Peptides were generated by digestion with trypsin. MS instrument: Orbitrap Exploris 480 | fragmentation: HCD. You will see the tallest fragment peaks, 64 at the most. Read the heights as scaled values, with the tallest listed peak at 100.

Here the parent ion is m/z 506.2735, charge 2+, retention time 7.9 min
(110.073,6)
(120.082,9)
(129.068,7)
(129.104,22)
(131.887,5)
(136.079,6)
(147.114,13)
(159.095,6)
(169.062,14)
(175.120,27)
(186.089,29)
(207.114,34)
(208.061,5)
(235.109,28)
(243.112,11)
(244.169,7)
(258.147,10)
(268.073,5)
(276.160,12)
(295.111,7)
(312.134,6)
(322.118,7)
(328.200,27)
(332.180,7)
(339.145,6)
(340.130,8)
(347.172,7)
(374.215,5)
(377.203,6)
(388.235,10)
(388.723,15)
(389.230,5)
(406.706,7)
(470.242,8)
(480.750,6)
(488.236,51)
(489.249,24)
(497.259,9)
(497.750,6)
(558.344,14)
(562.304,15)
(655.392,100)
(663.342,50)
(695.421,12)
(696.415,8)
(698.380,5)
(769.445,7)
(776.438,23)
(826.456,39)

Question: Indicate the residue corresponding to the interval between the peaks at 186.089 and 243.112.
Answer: Measured gap 57.023 versus residue mass 57.021: a match to glycine (G).

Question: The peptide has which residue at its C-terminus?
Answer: R (arginine).

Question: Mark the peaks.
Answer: {"y1": 175.12, "y3": 388.24, "y5": 558.34, "y6": 655.39, "y6++": 328.20, "y7": 769.45, "y8": 826.46, "b2": 186.09, "b3": 243.11, "b2-NH3": 169.06, "b4-H2O": 339.15, "b4-NH3": 340.13, "precursor-H2O++": 497.26, "precursor-NH3++": 497.75}

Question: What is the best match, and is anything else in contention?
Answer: GQGNPGLVNR, probability 99%

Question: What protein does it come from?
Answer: Aspartyl/glutamyl-tRNA(Asn/Gln) amidotransferase subunit B (gatB, A0A8S0WQ50), residues 466 to 475.